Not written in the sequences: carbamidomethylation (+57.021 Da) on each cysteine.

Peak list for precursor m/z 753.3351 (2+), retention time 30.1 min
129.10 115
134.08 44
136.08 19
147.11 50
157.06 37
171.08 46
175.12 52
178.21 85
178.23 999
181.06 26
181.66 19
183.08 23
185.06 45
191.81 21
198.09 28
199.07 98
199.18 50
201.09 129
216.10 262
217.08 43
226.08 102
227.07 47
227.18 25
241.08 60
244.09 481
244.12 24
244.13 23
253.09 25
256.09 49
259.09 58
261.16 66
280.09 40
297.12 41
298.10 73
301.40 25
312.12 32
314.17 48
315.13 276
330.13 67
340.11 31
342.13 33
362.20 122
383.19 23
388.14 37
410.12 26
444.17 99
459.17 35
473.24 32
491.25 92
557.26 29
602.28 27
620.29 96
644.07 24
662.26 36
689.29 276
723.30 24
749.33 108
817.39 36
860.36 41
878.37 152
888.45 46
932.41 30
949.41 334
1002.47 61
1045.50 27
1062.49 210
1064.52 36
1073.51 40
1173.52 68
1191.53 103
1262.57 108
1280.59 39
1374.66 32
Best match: NEAELAEEEETNK (99%)
Modified residues: none | Cleavages seen: 11 of 12 | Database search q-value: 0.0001 | Precursor neutral mass: 1504.656 Da | Stretches of unproven order: N1-E2
Annotated peaks: 147.11 is y1; 261.16 is y2; 362.20 is y3; 491.25 is y4; 620.29 is y5; 749.33 is y6; 878.37 is y7; 949.41 is y8; 1062.49 is y9; 1191.53 is y10; 1262.57 is y11; 244.09 is b2; 315.13 is b3; 444.17 is b4; 557.26 is b5; 129.10 is y1-H2O; 244.13 is y2-NH3; 473.24 is y4-H2O; 602.28 is y5-H2O; 860.36 is y7-H2O; 1173.52 is y10-H2O; 226.08 is b2-H2O; 227.07 is b2-NH3; 297.12 is b3-H2O; 298.10 is b3-NH3; 216.10 is a2; 183.08 is int EA-H2O; 201.09 is int EA; 241.08 is int EE-H2O; 259.09 is int EE; 312.12 is int EAE-H2O; 314.17 is int AEL; 330.13 is int EAE; 388.14 is int EEE; 459.17 is int AEEE

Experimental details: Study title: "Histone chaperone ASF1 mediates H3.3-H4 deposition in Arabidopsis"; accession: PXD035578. This one is from Arabidopsis thaliana. Co-immunoprecipitation of epitope-tagged ASF1 from young inflorescences; urea digestion with Lys-C and trypsin; C18 desalting; 140 min nano-LC gradient on an in-house ReproSil C18 column; Orbitrap Fusion/Lumos MS/MS. Experimental condition: strain: Col-0; method: IP-MS, 140 min gradient, Orbitrap. The proteins were cleaved with trypsin. How were the ions fragmented? By HCD.